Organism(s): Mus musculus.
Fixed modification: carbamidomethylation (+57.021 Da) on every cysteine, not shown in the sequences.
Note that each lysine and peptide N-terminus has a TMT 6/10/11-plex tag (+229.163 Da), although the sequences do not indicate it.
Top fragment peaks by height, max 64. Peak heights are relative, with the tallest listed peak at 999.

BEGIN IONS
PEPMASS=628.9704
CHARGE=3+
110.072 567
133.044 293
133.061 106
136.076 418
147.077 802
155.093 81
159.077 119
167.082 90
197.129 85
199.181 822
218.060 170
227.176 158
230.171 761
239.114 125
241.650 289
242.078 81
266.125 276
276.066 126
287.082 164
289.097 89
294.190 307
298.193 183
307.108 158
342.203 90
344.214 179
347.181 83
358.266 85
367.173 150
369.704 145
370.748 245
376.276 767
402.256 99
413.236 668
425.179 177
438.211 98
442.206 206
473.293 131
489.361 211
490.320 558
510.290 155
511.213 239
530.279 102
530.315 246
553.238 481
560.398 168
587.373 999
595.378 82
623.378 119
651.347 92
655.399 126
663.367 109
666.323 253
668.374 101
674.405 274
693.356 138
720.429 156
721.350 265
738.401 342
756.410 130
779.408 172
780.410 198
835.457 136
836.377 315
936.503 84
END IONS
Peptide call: NS(ph)PLDCGSASPNK, probability 99%
Bonds covered: 8 of 12
Identified fragments: y3 at 587.373; y1 at 376.276; intact tag at 230.171; b2-H3PO4 at 413.236; y2 at 490.320; b5-H3PO4 at 738.401; b5 at 836.377; y3^2 at 294.190; imm C(cam) at 133.044; y4 at 674.405; b4 at 721.350; b2 at 511.213; b1 at 344.214; b3-H3PO4 at 510.290; a4 at 693.356; y2-NH3 at 473.293; b4-H3PO4 at 623.378; y1-H2O at 358.266